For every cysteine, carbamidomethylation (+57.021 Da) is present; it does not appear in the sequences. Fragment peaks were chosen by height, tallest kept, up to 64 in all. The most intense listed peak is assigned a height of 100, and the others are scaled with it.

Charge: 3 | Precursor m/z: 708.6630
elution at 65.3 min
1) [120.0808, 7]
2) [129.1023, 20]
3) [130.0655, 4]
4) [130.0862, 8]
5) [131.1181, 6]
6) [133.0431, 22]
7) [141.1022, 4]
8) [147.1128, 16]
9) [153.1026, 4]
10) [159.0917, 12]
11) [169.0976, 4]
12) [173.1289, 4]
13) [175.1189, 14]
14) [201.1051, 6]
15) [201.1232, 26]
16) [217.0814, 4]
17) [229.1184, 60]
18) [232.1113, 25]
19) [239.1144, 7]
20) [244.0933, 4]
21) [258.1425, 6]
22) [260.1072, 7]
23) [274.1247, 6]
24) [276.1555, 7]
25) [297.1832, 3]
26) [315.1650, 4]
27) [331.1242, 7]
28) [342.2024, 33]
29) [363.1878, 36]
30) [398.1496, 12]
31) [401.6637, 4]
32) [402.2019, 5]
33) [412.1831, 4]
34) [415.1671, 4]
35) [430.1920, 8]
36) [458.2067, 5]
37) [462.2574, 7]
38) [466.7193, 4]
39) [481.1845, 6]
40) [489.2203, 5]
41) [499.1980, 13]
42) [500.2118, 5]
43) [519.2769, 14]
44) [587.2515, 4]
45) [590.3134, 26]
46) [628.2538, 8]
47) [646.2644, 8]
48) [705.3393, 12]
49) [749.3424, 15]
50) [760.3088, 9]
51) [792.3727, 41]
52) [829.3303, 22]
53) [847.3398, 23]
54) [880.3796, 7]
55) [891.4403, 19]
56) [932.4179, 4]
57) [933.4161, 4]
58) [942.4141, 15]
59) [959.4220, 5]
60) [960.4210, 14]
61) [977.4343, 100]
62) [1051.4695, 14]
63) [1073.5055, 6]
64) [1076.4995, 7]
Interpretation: MEHTFNSLLCVSDAGVSEK [99%]
Modified residues: only the fixed ones | Formula: C89H142N24O32S2 | Theoretical neutral mass: 2122.9663 Da | Precursor mass error: +0.4 ppm | Bonds covered: 16 of 18 | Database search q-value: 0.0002 | Observed mass: 2122.967 Da | Residues the ladder does not order: M1-H3
Identified fragments:
1) [120.0808, 7] imm F
2) [129.1023, 20] y1-18
3) [130.0655, 4] y2-17(2+)
4) [130.0862, 8] y1-17
5) [131.1181, 6] ?
6) [133.0431, 22] imm C(cam)
7) [141.1022, 4] ?
8) [147.1128, 16] y1
9) [153.1026, 4] ?
10) [159.0917, 12] ?
11) [169.0976, 4] ?
12) [173.1289, 4] internal-SL-28
13) [175.1189, 14] ?
14) [201.1051, 6] ?
15) [201.1232, 26] internal-SL
16) [217.0814, 4] internal-SE
17) [229.1184, 60] ?
18) [232.1113, 25] internal-CV-28
19) [239.1144, 7] internal-HT
20) [244.0933, 4] internal-DAG
21) [258.1425, 6] y2-18
22) [260.1072, 7] internal-CV
23) [274.1247, 6] ?
24) [276.1555, 7] y2
25) [297.1832, 3] ?
26) [315.1650, 4] internal-NSL
27) [331.1242, 7] internal-SDAG
28) [342.2024, 33] ?
29) [363.1878, 36] y3
30) [398.1496, 12] b3
31) [401.6637, 4] ?
32) [402.2019, 5] ?
33) [412.1831, 4] ?
34) [415.1671, 4] b7-18(2+)
35) [430.1920, 8] ?
36) [458.2067, 5] ?
37) [462.2574, 7] y4
38) [466.7193, 4] ?
39) [481.1845, 6] b4-18
40) [489.2203, 5] ?
41) [499.1980, 13] b4
42) [500.2118, 5] ?
43) [519.2769, 14] y5
44) [587.2515, 4] ?
45) [590.3134, 26] y6
46) [628.2538, 8] b5-18
47) [646.2644, 8] b5
48) [705.3393, 12] y7
49) [749.3424, 15] ?
50) [760.3088, 9] b6
51) [792.3727, 41] y8
52) [829.3303, 22] b7-18
53) [847.3398, 23] b7
54) [880.3796, 7] ?
55) [891.4403, 19] y9
56) [932.4179, 4] ?
57) [933.4161, 4] ?
58) [942.4141, 15] b8-18
59) [959.4220, 5] ?
60) [960.4210, 14] b8
61) [977.4343, 100] ?
62) [1051.4695, 14] y10
63) [1073.5055, 6] b9
64) [1076.4995, 7] ?

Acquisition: Proteins were proteolysed with trypsin. The instrument used was Q Exactive.